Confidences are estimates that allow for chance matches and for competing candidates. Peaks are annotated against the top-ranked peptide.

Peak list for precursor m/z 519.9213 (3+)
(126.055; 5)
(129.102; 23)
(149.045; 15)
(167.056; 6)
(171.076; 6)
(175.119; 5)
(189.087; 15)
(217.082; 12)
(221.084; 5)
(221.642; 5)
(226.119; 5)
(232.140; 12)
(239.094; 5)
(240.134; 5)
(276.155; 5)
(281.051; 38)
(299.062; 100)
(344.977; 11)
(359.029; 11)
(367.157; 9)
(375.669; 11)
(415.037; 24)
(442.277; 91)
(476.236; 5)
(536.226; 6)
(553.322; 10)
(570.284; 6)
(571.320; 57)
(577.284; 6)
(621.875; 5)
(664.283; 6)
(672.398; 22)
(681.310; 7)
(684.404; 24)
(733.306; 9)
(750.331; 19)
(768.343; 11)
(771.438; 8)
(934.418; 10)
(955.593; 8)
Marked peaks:
  175.12 y1
  221.64 y4++
  232.14 y2
  442.28 y4
  571.32 y5
  684.40 y6
  771.44 y7
Likeliest peptide: (+42.01)-M(+15.99)HFANQSIEPLGR
Assignment confidence: 0.99
Modified residues: acetylation on the N-terminus and oxidation on M1; Molecular formula: C67H104N20O21S; Theoretical neutral mass: 1556.7406 Da; Intensity explained: 31%; Backbone bonds with an ion: 6 of 12; From protein: Cilia- and flagella-associated protein 36 (CFAP36, Q96G28); Location: 217-229; Species: Homo sapiens; Precursor neutral mass: 1556.742 Da; Residues the ladder does not order: M1-Q6, P10-L11

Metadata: Biological source: Homo sapiens. For digestion, trypsin was used. The technique used to fragment the peptides was HCD.